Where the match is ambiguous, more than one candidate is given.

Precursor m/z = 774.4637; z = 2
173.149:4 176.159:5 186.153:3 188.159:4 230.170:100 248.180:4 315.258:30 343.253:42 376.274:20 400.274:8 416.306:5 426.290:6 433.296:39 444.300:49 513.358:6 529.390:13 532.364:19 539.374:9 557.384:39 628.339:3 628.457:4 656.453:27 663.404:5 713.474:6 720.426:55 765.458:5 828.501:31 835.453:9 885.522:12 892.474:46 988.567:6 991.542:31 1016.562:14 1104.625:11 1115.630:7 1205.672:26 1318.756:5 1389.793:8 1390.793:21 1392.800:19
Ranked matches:
- (tmt)-ITIVGDGMVGK(tmt) - 99%
Modifications: a TMT 6/10/11-plex tag on the N-terminus and a TMT 6/10/11-plex tag on K11
Share of listed intensity explained: 88%
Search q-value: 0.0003
Taxon: Drosophila melanogaster
Assignments:
whole tag	230.170
a1	315.258
b1	343.253
y1	376.274
a2	416.306
b2-18	426.290
y2	433.296
b2	444.300
a3	529.390
y3	532.364
b3-18	539.374
b3	557.384
a4	628.457
b4	656.453
y4	663.404
b5	713.474
y5	720.426
p-18^2+	765.458
b6	828.501
y6	835.453
b7	885.522
y7	892.474
a8	988.567
y8	991.542
b8	1016.562
y9	1104.625
b9	1115.630
y10	1205.672

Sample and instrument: The material is from Drosophila melanogaster. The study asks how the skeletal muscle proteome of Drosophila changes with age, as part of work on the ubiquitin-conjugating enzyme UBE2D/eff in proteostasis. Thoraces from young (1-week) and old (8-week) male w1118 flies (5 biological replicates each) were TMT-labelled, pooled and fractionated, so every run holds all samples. Experimental condition: run type: fraction series; strain: w1118; material: thorax (skeletal muscle), male; mixed conditions: age 1 week and 8 weeks; fraction: 4. Digestion protease: trypsin. Setup: Orbitrap Fusion, HCD.